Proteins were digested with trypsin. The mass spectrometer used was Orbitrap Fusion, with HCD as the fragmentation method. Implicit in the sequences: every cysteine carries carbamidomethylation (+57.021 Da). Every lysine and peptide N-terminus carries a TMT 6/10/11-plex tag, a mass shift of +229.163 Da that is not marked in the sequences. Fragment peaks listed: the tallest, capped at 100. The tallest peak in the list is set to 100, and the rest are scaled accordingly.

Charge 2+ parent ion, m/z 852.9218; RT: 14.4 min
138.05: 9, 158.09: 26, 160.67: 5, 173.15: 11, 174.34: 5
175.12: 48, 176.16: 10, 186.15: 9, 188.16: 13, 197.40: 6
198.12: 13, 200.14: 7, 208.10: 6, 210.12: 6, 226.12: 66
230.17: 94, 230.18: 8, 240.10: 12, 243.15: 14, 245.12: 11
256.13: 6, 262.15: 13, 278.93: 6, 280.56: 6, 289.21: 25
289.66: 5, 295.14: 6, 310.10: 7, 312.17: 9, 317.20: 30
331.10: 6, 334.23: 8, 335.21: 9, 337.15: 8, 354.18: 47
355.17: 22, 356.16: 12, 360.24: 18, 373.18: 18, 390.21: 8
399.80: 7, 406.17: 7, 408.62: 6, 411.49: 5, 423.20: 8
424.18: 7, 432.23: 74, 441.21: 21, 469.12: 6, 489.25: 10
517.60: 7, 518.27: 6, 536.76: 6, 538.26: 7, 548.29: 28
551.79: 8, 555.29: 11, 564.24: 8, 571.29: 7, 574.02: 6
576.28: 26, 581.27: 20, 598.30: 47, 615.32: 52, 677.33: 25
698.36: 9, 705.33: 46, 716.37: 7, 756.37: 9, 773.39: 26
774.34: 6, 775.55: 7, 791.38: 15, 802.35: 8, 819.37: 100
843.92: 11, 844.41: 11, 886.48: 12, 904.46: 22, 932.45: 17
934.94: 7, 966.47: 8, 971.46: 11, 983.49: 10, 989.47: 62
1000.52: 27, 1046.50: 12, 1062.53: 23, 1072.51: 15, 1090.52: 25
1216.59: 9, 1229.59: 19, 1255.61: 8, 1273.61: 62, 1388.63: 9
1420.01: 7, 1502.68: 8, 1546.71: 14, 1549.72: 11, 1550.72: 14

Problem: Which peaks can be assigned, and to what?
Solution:
ion	m/z
y1 +R	175.12
y2 +S	262.15
y3 +Q	390.21
y4 +Q	518.27
y5 +P	615.32
y6 +T	716.37
y7 +G	773.39
y8 +L	886.48
y9 +N	1000.52
y11 +SE	1216.59
y12 +G	1273.61
y13 +D	1388.63
b1 +S	317.20
b2 +D	432.23
b3 +G	489.25
b4 +S	576.28
b5 +E	705.33
b6 +N	819.37
b7 +L	932.45
b8 +G	989.47
b9 +T	1090.52
y1-NH3	158.09
y2-NH3	245.12
y3-NH3	373.18
y5-NH3	598.30
y6-H2O	698.36
y7-NH3	756.37
y9-NH3	983.49
y12-H2O	1255.61
b6-NH3	802.35
b8-H2O	971.46
b9-H2O	1072.51
a1	289.21
a4	548.29
a5	677.33
a6	791.38
a7	904.46
a9	1062.53
p-H2O++	843.92
p-NH3++	844.41
int PQ-CO	198.12
int PQ	226.12
int GTP	256.13
int PQQ	354.18
int PQQS	441.21
whole tag	230.17

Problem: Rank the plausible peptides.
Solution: SDGSENLGTPQQSR
Match probability: 0.99
Alternative assignments: nothing close

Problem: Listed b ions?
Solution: b1, b2, b3, b4, b5, b6, b7, b8 and b9.

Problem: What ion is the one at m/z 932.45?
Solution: m/z 932.45, ion b7, the first 7 residues (SDGSENL), charge 1+.